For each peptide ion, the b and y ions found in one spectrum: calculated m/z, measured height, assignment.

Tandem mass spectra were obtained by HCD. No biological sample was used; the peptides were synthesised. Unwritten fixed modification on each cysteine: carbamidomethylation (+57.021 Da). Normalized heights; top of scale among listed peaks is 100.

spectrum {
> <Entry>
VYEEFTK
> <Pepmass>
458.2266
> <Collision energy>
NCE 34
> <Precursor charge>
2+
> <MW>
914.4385
m/z       I(rel)    Annotation
147.11    100       y1
248.16    55        y2
263.14    10        b2
327.16    15        y5²⁺
395.23    30        y3
524.27    18        y4
653.31    42        y5
816.38    54        y6
}

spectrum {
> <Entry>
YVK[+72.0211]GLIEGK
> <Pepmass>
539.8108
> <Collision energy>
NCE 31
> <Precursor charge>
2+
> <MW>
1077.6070
m/z       I(rel)    Annotation
147.11    43        y1
204.13    27        y2
263.14    25        b2
333.18    33        y3
408.74    12        y7²⁺
446.26    16        y4
458.28    7         y8²⁺
463.26    15        b3
466.76    1         b8²⁺
520.28    12        b4
559.34    5         y5
616.37    71        y6
633.36    7         b5
746.44    2         b6
816.48    100       y7
915.55    17        y8
}

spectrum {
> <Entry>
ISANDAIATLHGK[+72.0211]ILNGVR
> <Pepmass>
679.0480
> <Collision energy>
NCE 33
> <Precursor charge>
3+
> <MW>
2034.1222
m/z       I(rel)    Annotation
175.12    25        y1
201.12    35        b2
272.16    4         b3
331.21    3         y3
386.20    7         b4
445.25    14        y4
533.31    49        y9²⁺
558.34    16        y5
572.27    4         b6
589.85    12        y10²⁺
640.38    30        y11²⁺
671.42    17        y6
675.90    74        y12²⁺
732.44    38        y13²⁺
767.96    31        y14²⁺
825.47    24        y15²⁺
871.54    12        y7
882.49    22        y16²⁺
918.01    30        y17²⁺
928.56    99        y8
961.53    42        y18²⁺
1065.62   100       y9
1178.70   32        y10
1279.75   38        y11
1350.79   50        y12
1463.87   12        y13
}

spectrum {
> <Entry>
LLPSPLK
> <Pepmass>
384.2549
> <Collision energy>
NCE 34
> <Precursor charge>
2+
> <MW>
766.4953
m/z       I(rel)    Annotation
147.11    30        y1
227.18    10        b2
260.20    16        y2
271.17    14        y5²⁺
357.25    100       y3
444.28    37        y4
541.33    46        y5
654.42    3         y6
}

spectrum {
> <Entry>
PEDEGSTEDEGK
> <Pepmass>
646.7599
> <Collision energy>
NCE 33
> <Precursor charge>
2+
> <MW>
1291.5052
m/z       I(rel)    Annotation
147.11    100       y1
204.13    58        y2
227.10    34        b2
333.18    7         y3
342.13    11        b3
448.20    6         y4
}

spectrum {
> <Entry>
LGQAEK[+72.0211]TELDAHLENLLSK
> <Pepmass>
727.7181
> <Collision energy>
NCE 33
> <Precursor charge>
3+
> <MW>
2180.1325
m/z       I(rel)    Annotation
147.11    40        y1
171.11    35        b2
234.14    100       y2
299.17    81        b3
347.23    41        y3
352.20    5         y6²⁺
370.21    22        b4
460.31    13        y4
477.27    24        y8²⁺
499.25    4         b5
512.79    36        y9²⁺
570.31    17        y10²⁺
574.36    24        y5
626.85    33        y11²⁺
691.37    27        y12²⁺
703.40    45        y6
741.89    77        y13²⁺
816.48    66        y7
841.95    65        y14²⁺
861.42    8         b15²⁺
906.47    50        y15²⁺
941.99    54        y16²⁺
953.54    55        y8
1024.58   38        y9
1034.53   15        y18²⁺
1139.61   47        y10
1252.69   39        y11
1381.73   31        y12
1482.78   45        y13
}

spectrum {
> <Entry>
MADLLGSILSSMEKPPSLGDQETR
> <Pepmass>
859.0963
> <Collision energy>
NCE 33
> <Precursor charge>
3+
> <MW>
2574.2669
m/z       I(rel)    Annotation
175.12    4         y1
276.17    6         y2
501.75    7         y9²⁺
533.27    11        y4
550.27    38        y10²⁺
705.32    11        y6
818.40    5         y7
905.43    8         y8
1002.49   19        y9
1099.54   100       y10
}

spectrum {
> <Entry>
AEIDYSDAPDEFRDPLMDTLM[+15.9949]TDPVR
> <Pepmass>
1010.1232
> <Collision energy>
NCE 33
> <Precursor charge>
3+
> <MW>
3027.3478
m/z       I(rel)    Annotation
175.12    18        y1
201.09    75        b2
314.17    8         b3
371.24    100       y3
429.20    16        b4
486.27    4         y4
587.31    4         y5
592.26    4         b5
734.35    6         y6
838.41    6         y14²⁺
911.94    9         y15²⁺
948.48    13        y8
976.47    9         y16²⁺
1033.98   4         y17²⁺
1063.51   6         y9
1082.51   38        y18²⁺
1118.02   27        y19²⁺
1175.54   10        y20²⁺
1194.55   6         y10
1219.05   25        y21²⁺
1300.59   15        y22²⁺
1358.10   11        y23²⁺
1404.69   16        y12
1414.64   5         y24²⁺
}

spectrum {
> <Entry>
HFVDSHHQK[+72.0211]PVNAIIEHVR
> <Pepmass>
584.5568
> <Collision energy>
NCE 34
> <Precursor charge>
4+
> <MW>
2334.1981
m/z       I(rel)    Annotation
175.12    23        y1
206.13    3         y3²⁺
270.65    4         y4²⁺
274.19    5         y2
285.13    20        b2
327.19    10        y5²⁺
383.73    3         y6²⁺
384.20    3         b3
396.86    10        b9³⁺
411.25    30        y3
429.21    5         b10³⁺
430.69    2         b7²⁺
462.23    4         b11³⁺
494.72    8         b8²⁺
499.23    8         b4
523.92    18        b13³⁺
540.29    43        y4
574.33    3         y10²⁺
586.26    4         b5
594.78    55        b9²⁺
643.31    4         b10²⁺
653.37    100       y5
692.84    20        b11²⁺
723.32    7         b6
749.86    42        b12²⁺
766.46    22        y6
785.38    40        b13²⁺
837.49    16        y7
841.92    4         b14²⁺
860.38    5         b7
951.54    17        y8
988.44    4         b8
1050.61   2         y9
1147.66   6         y10
1188.55   14        b9
1285.61   2         b10
}